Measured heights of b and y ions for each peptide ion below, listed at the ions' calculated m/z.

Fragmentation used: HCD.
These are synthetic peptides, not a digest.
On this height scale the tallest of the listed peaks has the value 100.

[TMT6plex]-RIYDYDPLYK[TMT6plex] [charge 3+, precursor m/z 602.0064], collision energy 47
```
(389.226, 100) (b(4)++)
(539.339, 59) (y(2))
(376.276, 52) (y(1))
(528.272, 35) (b(6)++)
(777.446, 25) (b(4))
(652.423, 19) (y(3))
(193.639, 18) (b(1)++)
(749.476, 15) (y(4))
(386.271, 14) (b(1))
(1055.536, 14) (b(6))
(331.713, 9) (b(3)++)
(662.419, 6) (b(3))
(470.758, 5) (b(5)++)
(576.798, 4) (b(7)++)
(250.181, 3) (b(2)++)
(499.355, 3) (b(2))
(940.509, 3) (b(5))
```

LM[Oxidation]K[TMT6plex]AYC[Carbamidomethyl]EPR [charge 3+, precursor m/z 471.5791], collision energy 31
```
(576.805, 100) (y(7)++)
(561.245, 54) (y(4))
(309.696, 50) (b(3)++)
(272.172, 46) (y(2))
(724.308, 41) (y(5))
(795.345, 30) (y(6))
(650.323, 22) (y(8)++)
(175.119, 13) (y(1))
(345.215, 11) (b(4)++)
(261.127, 9) (b(2))
(401.214, 5) (y(3))
(281.126, 3) (y(4)++)
(362.658, 3) (y(5)++)
(426.746, 2) (b(5)++)
(689.422, 2) (b(4))
```

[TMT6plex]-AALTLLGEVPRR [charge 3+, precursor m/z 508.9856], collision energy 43
```
(586.376, 100) (b(4))
(485.328, 75) (b(3))
(175.119, 60) (y(1))
(372.244, 56) (b(2))
(699.460, 31) (b(5))
(264.174, 27) (y(4)++)
(713.405, 23) (y(6))
(301.207, 19) (b(1))
(428.273, 19) (y(3))
(214.640, 13) (y(3)++)
(413.748, 12) (y(7)++)
(527.341, 10) (y(4))
(357.206, 9) (y(6)++)
(826.489, 9) (y(7))
(470.290, 5) (y(8)++)
(612.875, 5) (y(11)++)
(869.566, 5) (b(7))
(998.608, 5) (b(8))
(656.384, 4) (y(5))
(812.544, 4) (b(6))
(520.814, 3) (y(9)++)
(577.356, 3) (y(10)++)
(939.573, 3) (y(8))
(675.919, 2) (b(11)++)
(1040.621, 2) (y(9))
(328.696, 1) (y(5)++)
(331.220, 1) (y(2))
```

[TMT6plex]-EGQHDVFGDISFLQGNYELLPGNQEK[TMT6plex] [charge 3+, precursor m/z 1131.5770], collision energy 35
```
(901.494, 100) (y(6))
(607.786, 36) (b(9)++)
(796.379, 23) (b(5))
(1214.564, 20) (b(9))
(398.693, 18) (b(5)++)
(376.276, 15) (y(1))
(707.844, 15) (b(11)++)
(1014.578, 15) (y(7))
(448.227, 14) (b(6)++)
(895.447, 13) (b(6))
(664.328, 11) (b(10)++)
(1327.648, 10) (b(10))
(451.251, 9) (y(6)++)
(505.318, 9) (y(2))
(1042.516, 9) (b(7))
(804.441, 8) (y(5))
(521.761, 7) (b(7)++)
(681.352, 7) (b(4))
(544.293, 6) (b(3))
(747.420, 6) (y(4))
(1127.662, 6) (y(8))
(1561.748, 6) (b(12))
(550.272, 4) (b(8)++)
(633.377, 4) (y(3))
(781.378, 4) (b(12)++)
(837.920, 4) (b(13)++)
(1069.013, 4) (b(17)++)
(1256.705, 4) (y(9))
(1414.680, 4) (b(11))
(1674.833, 4) (b(13))
(987.481, 3) (b(16)++)
(1590.833, 3) (y(12))
(1802.891, 3) (b(14))
(341.180, 2) (b(4)++)
(359.213, 2) (b(1))
(416.234, 2) (b(2))
(930.460, 2) (b(15)++)
(1133.534, 2) (b(18)++)
(1419.768, 2) (y(10))
```

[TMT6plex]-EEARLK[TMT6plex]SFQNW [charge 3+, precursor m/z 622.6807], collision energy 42
```
(488.255, 100) (b(2))
(359.213, 74) (b(1))
(754.415, 64) (y(10)++)
(559.292, 40) (b(3))
(205.097, 37) (y(1))
(828.478, 27) (b(5))
(576.324, 26) (y(7)++)
(358.200, 25) (b(4)++)
(689.893, 21) (y(9)++)
(774.451, 17) (b(9)++)
(710.422, 16) (b(8)++)
(319.140, 14) (y(2))
(715.394, 10) (b(4))
(593.371, 7) (b(6)++)
(831.472, 7) (b(10)++)
(1038.557, 6) (y(6))
(636.887, 5) (b(7)++)
(654.375, 5) (y(8)++)
(1507.822, 5) (y(10))
(414.742, 3) (b(5)++)
```